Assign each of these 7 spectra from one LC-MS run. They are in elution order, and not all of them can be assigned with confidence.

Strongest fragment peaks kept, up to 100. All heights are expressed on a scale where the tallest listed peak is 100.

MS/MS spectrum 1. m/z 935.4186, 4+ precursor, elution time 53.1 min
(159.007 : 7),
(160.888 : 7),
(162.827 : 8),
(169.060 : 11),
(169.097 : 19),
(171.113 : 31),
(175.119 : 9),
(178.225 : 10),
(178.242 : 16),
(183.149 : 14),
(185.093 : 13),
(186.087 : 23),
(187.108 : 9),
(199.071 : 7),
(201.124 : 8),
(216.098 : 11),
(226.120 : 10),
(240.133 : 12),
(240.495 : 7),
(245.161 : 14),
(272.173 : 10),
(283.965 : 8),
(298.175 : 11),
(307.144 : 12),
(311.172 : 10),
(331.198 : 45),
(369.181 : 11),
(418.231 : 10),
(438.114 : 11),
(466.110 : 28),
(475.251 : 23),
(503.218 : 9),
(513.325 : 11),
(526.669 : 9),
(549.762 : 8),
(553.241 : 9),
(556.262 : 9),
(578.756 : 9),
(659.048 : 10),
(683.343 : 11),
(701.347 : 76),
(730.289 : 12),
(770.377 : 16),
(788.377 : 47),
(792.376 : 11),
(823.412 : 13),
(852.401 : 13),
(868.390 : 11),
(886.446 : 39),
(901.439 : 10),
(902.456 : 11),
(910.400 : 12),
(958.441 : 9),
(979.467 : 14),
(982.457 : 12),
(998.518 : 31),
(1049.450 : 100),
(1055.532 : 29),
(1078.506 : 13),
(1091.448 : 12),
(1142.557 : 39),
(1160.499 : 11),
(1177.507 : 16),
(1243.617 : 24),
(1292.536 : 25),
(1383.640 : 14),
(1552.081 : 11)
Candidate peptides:
#1 GLGQMTTNADTDGDS[Phospho]YKDKTESVTSGPLSPEGSPSK as its M+1 isotope (25%)
#2 GLGQMTTNADTDGDSYKDKTES[Phospho]VTSGPLSPEGSPSK as its M+1 isotope (20%)
#3 GLGQMTTNADT[Phospho]DGDSYKDKTESVTSGPLSPEGSPSK as its M+1 isotope (15%)
#4 GLGQMTTNADTDGDSYKDKT[Phospho]ESVTSGPLSPEGSPSK as its M+1 isotope (10%)
Assignments (first sequence): 701.347 y7 | 788.377 y8 | 331.198 y3 | 171.113 b2 | 998.518 y10 | 1055.532 y11 | 1243.617 y13 | 475.251 y5 | 1383.640 y27-H3PO4(2+) | 298.175 int. PLS | 418.231 y4

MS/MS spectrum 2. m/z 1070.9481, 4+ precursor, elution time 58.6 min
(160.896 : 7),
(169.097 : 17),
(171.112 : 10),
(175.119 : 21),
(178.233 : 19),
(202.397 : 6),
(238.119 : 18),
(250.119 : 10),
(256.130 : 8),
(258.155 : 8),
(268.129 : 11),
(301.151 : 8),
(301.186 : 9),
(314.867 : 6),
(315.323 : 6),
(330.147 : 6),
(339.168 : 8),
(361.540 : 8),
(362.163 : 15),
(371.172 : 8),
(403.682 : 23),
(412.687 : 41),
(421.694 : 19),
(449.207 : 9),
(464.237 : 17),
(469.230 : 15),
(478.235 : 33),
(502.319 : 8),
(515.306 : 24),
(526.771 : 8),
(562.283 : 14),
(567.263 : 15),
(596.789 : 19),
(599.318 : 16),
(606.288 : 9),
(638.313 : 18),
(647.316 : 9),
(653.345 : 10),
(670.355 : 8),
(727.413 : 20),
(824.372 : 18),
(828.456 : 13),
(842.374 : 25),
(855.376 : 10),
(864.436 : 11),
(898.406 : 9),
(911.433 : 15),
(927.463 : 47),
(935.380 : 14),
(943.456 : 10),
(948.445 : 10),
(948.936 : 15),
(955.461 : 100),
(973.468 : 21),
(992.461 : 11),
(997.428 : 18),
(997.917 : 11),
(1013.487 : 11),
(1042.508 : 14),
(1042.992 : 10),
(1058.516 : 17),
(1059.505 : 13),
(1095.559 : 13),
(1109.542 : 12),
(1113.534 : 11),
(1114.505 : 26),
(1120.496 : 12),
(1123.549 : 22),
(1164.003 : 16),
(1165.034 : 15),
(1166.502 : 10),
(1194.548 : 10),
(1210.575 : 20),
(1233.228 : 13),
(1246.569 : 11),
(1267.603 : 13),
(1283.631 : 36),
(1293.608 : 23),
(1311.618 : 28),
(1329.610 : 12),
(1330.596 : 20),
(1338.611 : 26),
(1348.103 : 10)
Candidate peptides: unidentified

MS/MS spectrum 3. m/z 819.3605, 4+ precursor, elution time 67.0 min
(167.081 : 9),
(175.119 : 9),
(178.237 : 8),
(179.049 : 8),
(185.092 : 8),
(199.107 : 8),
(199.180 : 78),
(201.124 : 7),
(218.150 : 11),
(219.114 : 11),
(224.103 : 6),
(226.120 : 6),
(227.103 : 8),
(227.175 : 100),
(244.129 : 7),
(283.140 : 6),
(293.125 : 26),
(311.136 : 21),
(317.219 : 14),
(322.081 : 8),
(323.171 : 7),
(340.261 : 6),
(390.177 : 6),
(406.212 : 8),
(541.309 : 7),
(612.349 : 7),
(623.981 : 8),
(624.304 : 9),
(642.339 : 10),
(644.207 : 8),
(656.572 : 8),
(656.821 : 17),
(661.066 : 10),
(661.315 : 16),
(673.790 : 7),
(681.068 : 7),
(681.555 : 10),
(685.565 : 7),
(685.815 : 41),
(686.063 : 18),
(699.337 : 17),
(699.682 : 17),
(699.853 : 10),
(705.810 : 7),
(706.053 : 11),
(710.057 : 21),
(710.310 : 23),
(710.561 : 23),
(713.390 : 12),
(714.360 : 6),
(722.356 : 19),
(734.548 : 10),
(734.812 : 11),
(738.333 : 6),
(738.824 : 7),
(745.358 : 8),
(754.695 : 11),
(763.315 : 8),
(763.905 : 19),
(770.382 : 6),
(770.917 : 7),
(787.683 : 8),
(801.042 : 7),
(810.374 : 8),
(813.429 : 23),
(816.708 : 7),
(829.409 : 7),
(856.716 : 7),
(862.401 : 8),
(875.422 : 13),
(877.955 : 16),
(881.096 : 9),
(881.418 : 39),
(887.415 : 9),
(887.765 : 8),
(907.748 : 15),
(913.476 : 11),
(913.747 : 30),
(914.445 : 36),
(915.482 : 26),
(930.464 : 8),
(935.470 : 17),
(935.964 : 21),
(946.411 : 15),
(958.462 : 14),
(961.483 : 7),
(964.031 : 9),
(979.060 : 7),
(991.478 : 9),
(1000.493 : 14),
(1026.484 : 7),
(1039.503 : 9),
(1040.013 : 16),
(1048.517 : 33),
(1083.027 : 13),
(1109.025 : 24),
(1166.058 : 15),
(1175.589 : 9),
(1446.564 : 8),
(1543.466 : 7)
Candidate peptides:
#1 LLLPGS[Phospho]S[Phospho]PSS[Phospho]PEDEVKDREGEVTASHGLK (50%)
#2 LLLPGSS[Phospho]PS[Phospho]S[Phospho]PEDEVKDREGEVTASHGLK (40%)
#3 LLLPGS[Phospho]SPS[Phospho]S[Phospho]PEDEVKDREGEVTASHGLK (10%)
Organism: Mus musculus
Assignments (first sequence): 227.175 b2 | 199.180 a2 | 914.445 b9-H3PO4 | 1048.517 y19(2+) | 813.429 y15(2+) | 935.964 y17(2+)+i | 763.905 y14(2+) | 935.470 y17(2+) | 699.337 y19(3+) | 1040.013 y19-NH3(2+) | 877.955 y16(2+) | 317.219 y3 | 1083.027 y20-H3PO4(2+) | 713.390 y7 | 734.548 y26(4+) | 642.339 y12(2+) | 699.853 y13(2+) | 1039.503 y19-H2O(2+) | 991.478 y18-NH3(2+) | 623.981 y17(3+) | 322.081 int. PGS[Phospho] | 979.060 y26(3+) | 541.309 y5 | 612.349 y6 | 340.261 b3

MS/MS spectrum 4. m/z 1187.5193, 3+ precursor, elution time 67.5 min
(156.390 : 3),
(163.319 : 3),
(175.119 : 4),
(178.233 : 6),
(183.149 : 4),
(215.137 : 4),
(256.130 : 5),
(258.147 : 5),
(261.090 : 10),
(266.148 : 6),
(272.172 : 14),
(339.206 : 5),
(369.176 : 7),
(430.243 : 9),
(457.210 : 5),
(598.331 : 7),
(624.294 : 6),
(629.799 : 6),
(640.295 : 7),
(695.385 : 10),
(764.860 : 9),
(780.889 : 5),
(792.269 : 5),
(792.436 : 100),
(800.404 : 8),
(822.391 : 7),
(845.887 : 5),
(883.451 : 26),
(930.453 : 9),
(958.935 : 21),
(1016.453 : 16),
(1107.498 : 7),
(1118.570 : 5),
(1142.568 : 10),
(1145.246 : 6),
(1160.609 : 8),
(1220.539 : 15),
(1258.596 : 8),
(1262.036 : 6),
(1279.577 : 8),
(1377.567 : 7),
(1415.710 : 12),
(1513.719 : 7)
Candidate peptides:
#1 KGTTPSDLT[Phospho]PDDS[Phospho]PLQSFPASPTST[Phospho]PPPAPASR (40%)
#2 KGTTPSDLT[Phospho]PDDS[Phospho]PLQSFPASPTS[Phospho]TPPPAPASR (20%)
#3 KGTTPSDLT[Phospho]PDDS[Phospho]PLQSFPASPT[Phospho]STPPPAPASR (15%)
#4 KGTT[Phospho]PSDLTPDDS[Phospho]PLQSFPASPT[Phospho]STPPPAPASR (5%)
Organism: Mus musculus
Assignments (first sequence): 792.436 y8 | 883.451 b9-H3PO4 | 1415.710 y15-H3PO4 | 695.385 y7 | 430.243 y4 | 1160.609 y12-H3PO4 | 800.404 b8 | 1258.596 y12 | 1513.719 y15 | 1377.567 b13-H3PO4 | 598.331 y6 | 822.391 y16-NH3(2+) | 629.799 y12(2+) | 256.130 int. PAS | 339.206 int. PLQ | 175.119 y1

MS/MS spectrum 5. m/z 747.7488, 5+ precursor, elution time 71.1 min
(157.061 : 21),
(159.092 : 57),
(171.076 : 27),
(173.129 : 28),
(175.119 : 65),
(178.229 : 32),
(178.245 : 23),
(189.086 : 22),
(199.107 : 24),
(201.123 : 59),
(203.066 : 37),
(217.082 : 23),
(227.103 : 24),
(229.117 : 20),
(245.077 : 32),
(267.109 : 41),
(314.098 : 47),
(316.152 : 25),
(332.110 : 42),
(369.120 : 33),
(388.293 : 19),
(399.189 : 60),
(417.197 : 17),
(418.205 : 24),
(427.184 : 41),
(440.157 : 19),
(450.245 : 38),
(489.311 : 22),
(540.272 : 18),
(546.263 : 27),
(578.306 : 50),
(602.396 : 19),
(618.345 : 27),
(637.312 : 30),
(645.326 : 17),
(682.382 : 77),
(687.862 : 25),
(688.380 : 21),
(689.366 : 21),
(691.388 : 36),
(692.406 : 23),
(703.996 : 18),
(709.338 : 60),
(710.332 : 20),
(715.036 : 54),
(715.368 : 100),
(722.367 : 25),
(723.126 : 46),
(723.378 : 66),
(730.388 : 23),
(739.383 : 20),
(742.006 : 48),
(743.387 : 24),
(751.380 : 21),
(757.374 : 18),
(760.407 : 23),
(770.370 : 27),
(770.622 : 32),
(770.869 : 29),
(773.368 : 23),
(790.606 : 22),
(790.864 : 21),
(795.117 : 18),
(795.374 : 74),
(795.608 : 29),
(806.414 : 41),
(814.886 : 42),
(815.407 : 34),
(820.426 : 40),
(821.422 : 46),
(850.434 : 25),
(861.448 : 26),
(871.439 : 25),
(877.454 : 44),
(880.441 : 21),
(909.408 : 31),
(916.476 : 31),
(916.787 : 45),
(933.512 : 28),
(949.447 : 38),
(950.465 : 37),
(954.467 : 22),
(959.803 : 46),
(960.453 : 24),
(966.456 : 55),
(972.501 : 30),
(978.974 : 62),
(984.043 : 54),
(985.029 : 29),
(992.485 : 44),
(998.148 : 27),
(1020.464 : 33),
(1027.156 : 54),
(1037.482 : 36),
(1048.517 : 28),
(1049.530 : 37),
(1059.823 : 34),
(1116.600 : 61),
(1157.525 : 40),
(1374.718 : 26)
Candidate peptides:
#1 ESDILSDEDEDFHHPLKQGS[Phospho]PTKDIEIQFQR as its M+1 isotope (80%)
#2 ESDILS[Phospho]DEDEDFHHPLKQGSPTKDIEIQFQR as its M+1 isotope (10%)
Organism: Mus musculus
Assignments (first sequence): 175.119 y1 | 984.043 y17-H3PO4(2+) | 578.306 y4 | 314.098 b3-H2O | 332.110 b3 | 427.184 b4-H2O | 820.426 y6 | 450.245 y3 | 691.388 y5 | 916.476 y7-NH3 | 933.512 y7 | 1374.718 y11 | 687.862 y11(2+) | 217.082 b2 | 189.086 a2 | 790.864 y13-H2O(2+) | 540.272 b5-H2O

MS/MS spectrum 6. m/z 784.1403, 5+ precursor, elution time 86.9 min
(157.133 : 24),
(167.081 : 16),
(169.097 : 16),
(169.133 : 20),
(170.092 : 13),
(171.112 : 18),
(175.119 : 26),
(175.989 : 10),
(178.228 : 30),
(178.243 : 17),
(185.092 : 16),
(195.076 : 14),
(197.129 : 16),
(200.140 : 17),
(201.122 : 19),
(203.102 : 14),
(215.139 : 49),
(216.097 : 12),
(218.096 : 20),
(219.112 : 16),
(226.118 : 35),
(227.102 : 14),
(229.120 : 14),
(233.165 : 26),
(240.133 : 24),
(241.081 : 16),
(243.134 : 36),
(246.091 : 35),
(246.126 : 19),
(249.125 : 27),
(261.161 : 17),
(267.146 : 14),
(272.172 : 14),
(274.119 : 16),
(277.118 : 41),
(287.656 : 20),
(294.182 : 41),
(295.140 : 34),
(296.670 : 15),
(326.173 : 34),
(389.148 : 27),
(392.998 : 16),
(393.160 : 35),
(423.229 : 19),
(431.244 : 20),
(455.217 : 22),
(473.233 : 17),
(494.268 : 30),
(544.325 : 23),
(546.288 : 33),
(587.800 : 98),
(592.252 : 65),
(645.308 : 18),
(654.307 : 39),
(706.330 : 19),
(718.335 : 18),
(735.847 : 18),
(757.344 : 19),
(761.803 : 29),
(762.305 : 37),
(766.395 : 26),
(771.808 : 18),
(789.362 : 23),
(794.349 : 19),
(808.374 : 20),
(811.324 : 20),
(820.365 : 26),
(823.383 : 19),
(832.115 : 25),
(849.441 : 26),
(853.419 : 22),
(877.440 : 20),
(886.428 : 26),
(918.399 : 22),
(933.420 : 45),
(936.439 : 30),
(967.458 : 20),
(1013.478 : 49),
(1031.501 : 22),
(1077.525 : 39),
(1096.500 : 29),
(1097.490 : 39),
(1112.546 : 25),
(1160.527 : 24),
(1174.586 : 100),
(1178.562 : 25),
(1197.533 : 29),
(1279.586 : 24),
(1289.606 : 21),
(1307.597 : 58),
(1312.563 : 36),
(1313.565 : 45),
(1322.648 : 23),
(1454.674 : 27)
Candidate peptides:
#1 AKS[Phospho]PQPPVEEEDEHFDDTVVC[Carbamidomethyl]LDTYNC[Carbamidomethyl]DLHFK as its M+2 isotope (90%)
Molecular formula: C166H245N42O62PS2; Backbone bonds with an ion: 9 of 31; Organism: Mus musculus
Assignments: 1174.586 b11-H3PO4 | 587.800 b11-H3PO4(2+) | 592.252 b5 | 933.420 y7 | 1313.565 y21-NH3(2+) | 294.182 y2 | 1312.563 y10 | 326.173 int. PVE | 494.268 b5-H3PO4 | 1197.533 y9 | 1096.500 y8 | 389.148 int. C[Carbamidomethyl]LD | 544.325 y4 | 455.217 int. PVEE | 1289.606 b12-H3PO4 | 431.244 y3 | 645.308 b12-H3PO4(2+) | 200.140 b2

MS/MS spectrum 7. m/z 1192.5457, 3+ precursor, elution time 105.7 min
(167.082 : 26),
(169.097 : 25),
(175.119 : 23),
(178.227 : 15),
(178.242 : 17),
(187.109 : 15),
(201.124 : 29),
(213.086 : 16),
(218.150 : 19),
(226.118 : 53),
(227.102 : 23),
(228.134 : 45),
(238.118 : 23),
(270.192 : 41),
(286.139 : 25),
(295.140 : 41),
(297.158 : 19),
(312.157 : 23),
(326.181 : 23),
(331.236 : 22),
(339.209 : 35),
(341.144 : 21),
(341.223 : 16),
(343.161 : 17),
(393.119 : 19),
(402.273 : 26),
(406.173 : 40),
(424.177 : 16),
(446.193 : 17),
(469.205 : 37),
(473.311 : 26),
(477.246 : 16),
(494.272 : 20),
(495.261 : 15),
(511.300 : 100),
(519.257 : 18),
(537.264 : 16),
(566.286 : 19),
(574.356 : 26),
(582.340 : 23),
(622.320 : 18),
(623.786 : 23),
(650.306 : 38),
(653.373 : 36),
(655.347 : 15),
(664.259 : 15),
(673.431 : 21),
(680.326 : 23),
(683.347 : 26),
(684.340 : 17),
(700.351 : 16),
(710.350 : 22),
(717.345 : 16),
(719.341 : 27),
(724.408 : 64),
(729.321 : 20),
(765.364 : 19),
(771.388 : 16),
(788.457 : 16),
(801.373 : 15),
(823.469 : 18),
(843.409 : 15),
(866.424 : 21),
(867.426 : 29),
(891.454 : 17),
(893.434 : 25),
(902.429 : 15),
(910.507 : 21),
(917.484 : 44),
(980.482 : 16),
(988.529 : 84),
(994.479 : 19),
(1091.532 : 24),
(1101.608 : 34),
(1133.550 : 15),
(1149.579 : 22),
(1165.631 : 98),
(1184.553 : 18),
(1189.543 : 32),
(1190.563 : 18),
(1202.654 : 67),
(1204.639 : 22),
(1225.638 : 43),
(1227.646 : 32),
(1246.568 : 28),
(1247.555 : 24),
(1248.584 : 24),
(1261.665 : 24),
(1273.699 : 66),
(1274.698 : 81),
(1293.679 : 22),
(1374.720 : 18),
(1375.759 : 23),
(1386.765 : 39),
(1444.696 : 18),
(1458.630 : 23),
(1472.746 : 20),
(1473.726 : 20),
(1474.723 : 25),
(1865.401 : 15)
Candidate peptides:
#1 RLS[Phospho]NVSSS[Phospho]GS[Phospho]INLLES[Phospho]PQLATLAEDVTAALAK (25%)
#2 RLS[Phospho]NVSS[Phospho]SGS[Phospho]INLLES[Phospho]PQLATLAEDVTAALAK (20%)
#3 RLS[Phospho]NVS[Phospho]SSGS[Phospho]INLLES[Phospho]PQLATLAEDVTAALAK (20%)
#4 RLS[Phospho]NVSS[Phospho]S[Phospho]GSINLLES[Phospho]PQLATLAEDVTAALAK (10%)
Assignments (first sequence): 988.529 y10 | 1274.698 y13+i | 1202.654 y12 | 1273.699 y13 | 917.484 y9 | 270.192 b2 | 1386.765 y14 | 650.306 b5 | 339.209 b3-H3PO4 | 1101.608 y11 | 201.124 y2-NH3 | 473.311 y5 | 574.356 y6 | 402.273 y4 | 331.236 y3 | 673.431 y7 | 729.321 b13-H3PO4(2+) | 218.150 y2 | 393.119 int. S[Phospho]PQ | 788.457 y8

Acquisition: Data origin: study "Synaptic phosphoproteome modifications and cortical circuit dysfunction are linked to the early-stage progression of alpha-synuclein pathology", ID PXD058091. The sample material stems from Mus musculus. The sample was digested using trypsin. The instrument in this experiment was Orbitrap Fusion Lumos; ions were fragmented by HCD.